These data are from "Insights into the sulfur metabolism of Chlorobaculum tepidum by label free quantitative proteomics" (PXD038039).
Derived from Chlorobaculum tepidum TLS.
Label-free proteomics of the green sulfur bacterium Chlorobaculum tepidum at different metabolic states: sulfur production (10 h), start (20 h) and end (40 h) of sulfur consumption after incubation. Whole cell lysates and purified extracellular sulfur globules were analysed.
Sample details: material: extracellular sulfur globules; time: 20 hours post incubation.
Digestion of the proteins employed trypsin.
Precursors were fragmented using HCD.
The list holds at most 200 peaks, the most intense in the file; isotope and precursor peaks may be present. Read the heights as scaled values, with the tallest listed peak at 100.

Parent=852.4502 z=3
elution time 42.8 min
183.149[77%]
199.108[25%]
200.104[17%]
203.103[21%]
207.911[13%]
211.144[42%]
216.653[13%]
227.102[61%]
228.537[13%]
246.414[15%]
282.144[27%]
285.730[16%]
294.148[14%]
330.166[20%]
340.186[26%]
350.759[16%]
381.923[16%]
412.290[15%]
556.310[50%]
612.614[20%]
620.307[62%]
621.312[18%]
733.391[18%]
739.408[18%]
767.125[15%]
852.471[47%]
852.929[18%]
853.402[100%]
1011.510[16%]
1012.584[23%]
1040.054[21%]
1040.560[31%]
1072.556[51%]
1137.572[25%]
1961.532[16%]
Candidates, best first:
#1 TTPLPELSEQAQALSQKLPASAM(+15.99)K: low, 60%
Neutral mass: 2554.329 Da
Fragment annotation: y2 (294.148) | y6 (620.307) | y7 (733.391) | b2 (203.103) | y6-CH4SO (556.310) | y10-CH4SO (1012.584) | b3-H2O (282.144) | y6 M+1 (621.312)